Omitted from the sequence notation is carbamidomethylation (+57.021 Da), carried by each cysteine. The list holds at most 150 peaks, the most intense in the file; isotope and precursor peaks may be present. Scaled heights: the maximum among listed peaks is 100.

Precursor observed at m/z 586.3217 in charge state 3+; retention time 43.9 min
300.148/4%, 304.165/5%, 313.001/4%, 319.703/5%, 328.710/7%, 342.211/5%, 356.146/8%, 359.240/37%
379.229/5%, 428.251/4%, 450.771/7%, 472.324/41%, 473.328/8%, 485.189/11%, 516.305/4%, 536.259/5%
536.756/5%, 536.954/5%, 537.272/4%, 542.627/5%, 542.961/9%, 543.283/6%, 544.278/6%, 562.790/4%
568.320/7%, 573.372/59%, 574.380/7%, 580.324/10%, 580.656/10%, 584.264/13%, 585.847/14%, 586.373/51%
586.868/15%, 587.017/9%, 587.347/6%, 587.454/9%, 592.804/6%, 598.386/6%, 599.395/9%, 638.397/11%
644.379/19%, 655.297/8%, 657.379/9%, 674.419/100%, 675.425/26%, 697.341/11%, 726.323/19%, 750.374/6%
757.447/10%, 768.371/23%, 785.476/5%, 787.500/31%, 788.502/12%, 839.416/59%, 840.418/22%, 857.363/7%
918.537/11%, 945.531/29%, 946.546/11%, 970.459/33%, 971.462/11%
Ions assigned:
359.240,y3
472.324,y4
573.372,y5
674.419,y6
787.500,y7
918.537,y8
697.341,b6
768.371,b7
839.416,b8
970.459,b9
342.211,y3-NH3
328.710,y6-H2O++
450.771,y8-H2O++
750.374,b7-H2O
580.324,p-H2O+++
356.146,internal PEE
485.189,internal PEEE
655.297,internal PEEEVA
473.328,y4 M+1
574.380,y5 M+1
580.656,p-H2O+++ M+1
675.425,y6 M+1
788.502,y7 M+1
840.418,b8 M+1
971.462,b9 M+1
Proposed peptide: LPEEEVAAMLTTLIAR (0.99)
Formula: C77H133N19O25S; Share of listed intensity explained: 62%; Cleavages seen: 8 of 15; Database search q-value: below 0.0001; Protein: PCI domain-containing protein (BHS09_08030, A0AAE6FXT8); Position in protein: 96-111; Taxon: Myxococcus xanthus; Measured neutral mass: 1755.943 Da

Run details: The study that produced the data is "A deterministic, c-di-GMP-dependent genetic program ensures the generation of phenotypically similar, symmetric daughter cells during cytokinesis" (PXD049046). Organism of origin: Myxococcus xanthus. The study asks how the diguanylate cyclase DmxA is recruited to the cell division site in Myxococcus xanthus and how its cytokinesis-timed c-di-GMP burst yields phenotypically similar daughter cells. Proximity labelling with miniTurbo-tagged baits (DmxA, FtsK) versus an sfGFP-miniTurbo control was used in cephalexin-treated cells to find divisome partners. Conditions of this sample: material: cells; treatment: biotin 100 µM and cephalexin 35 µg/ml; time: 4 h; medium: 1% CTT liquid medium; extract: streptavidin enrichment of biotinylated proteins, on-bead tryptic digest. Enzyme: trypsin. Spectra were acquired by HCD fragmentation; the instrument was Orbitrap Exploris 480.